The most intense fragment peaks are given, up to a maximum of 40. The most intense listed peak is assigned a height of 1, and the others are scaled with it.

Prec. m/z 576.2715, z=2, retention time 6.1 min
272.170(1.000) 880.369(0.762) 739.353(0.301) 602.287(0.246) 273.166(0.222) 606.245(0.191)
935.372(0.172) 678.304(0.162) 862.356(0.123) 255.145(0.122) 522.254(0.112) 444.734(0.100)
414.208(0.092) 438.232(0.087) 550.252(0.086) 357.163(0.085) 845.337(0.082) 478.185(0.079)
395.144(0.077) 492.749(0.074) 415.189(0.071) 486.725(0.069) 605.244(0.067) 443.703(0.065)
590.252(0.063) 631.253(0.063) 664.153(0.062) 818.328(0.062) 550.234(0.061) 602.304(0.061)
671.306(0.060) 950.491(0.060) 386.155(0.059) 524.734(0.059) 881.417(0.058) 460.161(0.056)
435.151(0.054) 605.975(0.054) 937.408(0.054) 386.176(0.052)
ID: FQHHQSDPR
ID confidence: confident
Close rivals: -
Monoisotopic mass: 1150.5268 Da; Intensity explained: 54%; Backbone bonds with an ion: 4 of 8; Protein match: HATPase superfamily protein (CCNA_01083, A0A0H3C7A1); Organism: Caulobacter vibrioides; Measured neutral mass: 1150.528 Da; Residues whose order the peaks leave open: F1-H3, S6-D7, P8-R9
Peaks accounted for:
272.170(1.000)(y2) 880.369(0.762)(b7) 739.353(0.301)(y6) 602.287(0.246)(y5) 273.166(0.222)(none) 606.245(0.191)(none)
935.372(0.172)(none) 678.304(0.162)(b5) 862.356(0.123)(b7-H2O) 255.145(0.122)(y2-NH3) 522.254(0.112)(a4) 444.734(0.100)(none)
414.208(0.092)(none) 438.232(0.087)(none) 550.252(0.086)(b4) 357.163(0.085)(none) 845.337(0.082)(none) 478.185(0.079)(none)
395.144(0.077)(none) 492.749(0.074)(none) 415.189(0.071)(none) 486.725(0.069)(none) 605.244(0.067)(none) 443.703(0.065)(none)
590.252(0.063)(none) 631.253(0.063)(none) 664.153(0.062)(none) 818.328(0.062)(none) 550.234(0.061)(none) 602.304(0.061)(none)
671.306(0.060)(none) 950.491(0.060)(none) 386.155(0.059)(none) 524.734(0.059)(none) 881.417(0.058)(none) 460.161(0.056)(none)
435.151(0.054)(none) 605.975(0.054)(none) 937.408(0.054)(none) 386.176(0.052)(none)

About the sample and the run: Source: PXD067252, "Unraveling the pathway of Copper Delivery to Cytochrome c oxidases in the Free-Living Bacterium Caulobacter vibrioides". Taxon: Caulobacter vibrioides NA1000. Sample conditions: strain: NA1000; material: whole cells. Proteolytic enzyme: trypsin. Acquisition was done on timsTOF Pro.